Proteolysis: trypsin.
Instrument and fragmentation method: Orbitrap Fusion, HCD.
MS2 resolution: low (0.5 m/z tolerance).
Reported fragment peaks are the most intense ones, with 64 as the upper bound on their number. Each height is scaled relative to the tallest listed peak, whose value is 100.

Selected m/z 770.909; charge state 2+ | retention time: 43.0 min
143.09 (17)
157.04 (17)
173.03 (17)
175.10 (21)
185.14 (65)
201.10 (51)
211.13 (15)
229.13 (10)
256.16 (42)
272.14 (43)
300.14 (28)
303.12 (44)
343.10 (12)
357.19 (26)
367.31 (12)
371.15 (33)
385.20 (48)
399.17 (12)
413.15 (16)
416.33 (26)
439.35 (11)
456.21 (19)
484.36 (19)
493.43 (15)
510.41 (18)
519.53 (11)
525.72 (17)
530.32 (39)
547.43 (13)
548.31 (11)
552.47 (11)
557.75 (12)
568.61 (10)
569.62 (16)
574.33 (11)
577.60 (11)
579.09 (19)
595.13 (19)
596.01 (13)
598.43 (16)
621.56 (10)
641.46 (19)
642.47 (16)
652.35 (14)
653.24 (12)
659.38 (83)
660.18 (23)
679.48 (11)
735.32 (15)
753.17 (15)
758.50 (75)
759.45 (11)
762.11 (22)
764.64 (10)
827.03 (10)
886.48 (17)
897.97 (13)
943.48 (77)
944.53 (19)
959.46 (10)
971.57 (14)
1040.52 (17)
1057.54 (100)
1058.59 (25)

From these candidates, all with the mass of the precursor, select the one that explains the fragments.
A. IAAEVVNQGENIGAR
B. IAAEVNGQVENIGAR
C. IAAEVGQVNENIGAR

B
Matched b and y ions per candidate: 11 for A, 15 for B and 11 for C.

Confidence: almost certain
Fragment ions: {"157.04": "a2 or y1-18", "175.10": "y1", "185.14": "b2", "229.13": "y2-17", "256.16": "b3", "303.12": "y3", "357.19": "a4", "385.20": "b4", "416.33": "y4", "456.21": "a5", "484.36": "b5", "530.32": "y5", "598.43": "b6", "659.38": "y6", "660.18": "y6 M+1", "758.50": "y7", "759.45": "y7 M+1", "762.11": "prec-18(2+)", "886.48": "y8", "943.48": "y9", "944.53": "y9 M+1", "1040.52": "y10-17", "1057.54": "y10", "1058.59": "y10 M+1"}